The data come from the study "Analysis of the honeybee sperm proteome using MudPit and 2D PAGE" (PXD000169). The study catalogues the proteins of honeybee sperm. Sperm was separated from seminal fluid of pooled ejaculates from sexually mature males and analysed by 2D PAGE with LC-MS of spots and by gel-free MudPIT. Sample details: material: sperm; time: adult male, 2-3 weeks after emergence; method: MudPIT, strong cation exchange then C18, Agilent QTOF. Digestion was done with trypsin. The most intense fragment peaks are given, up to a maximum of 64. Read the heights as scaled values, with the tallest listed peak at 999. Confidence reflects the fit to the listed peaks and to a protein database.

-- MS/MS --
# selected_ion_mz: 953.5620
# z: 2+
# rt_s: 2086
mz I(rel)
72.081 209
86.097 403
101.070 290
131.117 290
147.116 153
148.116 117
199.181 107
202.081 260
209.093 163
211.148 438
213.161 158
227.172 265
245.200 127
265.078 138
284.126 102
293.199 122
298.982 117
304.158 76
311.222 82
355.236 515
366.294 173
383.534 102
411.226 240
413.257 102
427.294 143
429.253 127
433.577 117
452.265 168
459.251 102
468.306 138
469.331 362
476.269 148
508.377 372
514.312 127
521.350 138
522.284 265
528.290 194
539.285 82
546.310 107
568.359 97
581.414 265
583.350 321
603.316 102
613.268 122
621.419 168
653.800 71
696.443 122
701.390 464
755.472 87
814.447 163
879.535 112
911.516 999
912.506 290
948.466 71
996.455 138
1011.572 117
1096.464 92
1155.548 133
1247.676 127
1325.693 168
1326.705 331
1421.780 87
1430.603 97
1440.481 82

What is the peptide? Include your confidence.
LIQLLDSLVPLPQISEK
Assignment confidence: firm
Alternative assignments: none close

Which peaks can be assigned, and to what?
imm(V) 72.081
imm(L/I) 86.097
imm(Q) 101.070
y1 147.116
a2 199.181
b2 227.172
b3 355.236
y4-NH3 459.251
b4 468.306
y4 476.269
b5 581.414
b6 696.443
y6 701.390
y7 814.447
b8-NH3 879.535
y8 911.516
y8 isotope 912.506
y12 1325.693
y13-NH3 1421.780

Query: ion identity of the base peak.
That's y8 at m/z 911.516, in other words the last 8 residues (PLPQISEK), charge 1+.

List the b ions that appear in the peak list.
b2, b3, b4, b5 and b6.